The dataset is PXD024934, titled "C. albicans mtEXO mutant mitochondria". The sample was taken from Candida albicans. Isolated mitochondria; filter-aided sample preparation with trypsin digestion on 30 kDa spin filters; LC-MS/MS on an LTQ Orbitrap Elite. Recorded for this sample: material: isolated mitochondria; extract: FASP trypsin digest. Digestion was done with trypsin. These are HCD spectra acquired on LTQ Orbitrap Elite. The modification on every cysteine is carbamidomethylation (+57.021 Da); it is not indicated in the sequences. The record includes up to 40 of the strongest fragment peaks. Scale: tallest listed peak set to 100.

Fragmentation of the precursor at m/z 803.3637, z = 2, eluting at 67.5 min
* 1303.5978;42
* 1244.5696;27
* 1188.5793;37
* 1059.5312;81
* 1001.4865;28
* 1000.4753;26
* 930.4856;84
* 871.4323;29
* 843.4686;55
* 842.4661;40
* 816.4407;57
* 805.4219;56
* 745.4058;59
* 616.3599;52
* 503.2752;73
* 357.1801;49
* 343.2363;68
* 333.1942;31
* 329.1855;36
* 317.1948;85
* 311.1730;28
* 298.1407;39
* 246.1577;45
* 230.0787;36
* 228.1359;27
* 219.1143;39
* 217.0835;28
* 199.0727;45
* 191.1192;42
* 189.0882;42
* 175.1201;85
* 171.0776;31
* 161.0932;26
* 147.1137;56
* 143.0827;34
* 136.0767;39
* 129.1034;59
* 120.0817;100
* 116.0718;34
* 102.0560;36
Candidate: STNDEENAELWAAR, 99%
Theoretical neutral mass: 1604.7067 Da
Explained intensity: 48%
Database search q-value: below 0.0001
Protein match: D-lactate dehydrogenase (cytochrome) (DLD1, A0A1D8PGR9)
Protein's organism: Candida albicans
Neutral mass: 1604.713 Da
Order not fixed by the main ion series: S1-T2
Interpreted peaks: 175.1201 -> y1, 246.1577 -> y2, 317.1948 -> y3, 503.2752 -> y4, 616.3599 -> y5, 745.4058 -> y6, 816.4407 -> y7, 930.4856 -> y8, 1059.5312 -> y9, 1188.5793 -> y10, 1303.5978 -> y11, 189.0882 -> b2, 171.0776 -> b2-H2O, 161.0932 -> a2, 143.0827 -> internal AA, 230.0787 -> internal ND, 102.0560 -> immonium E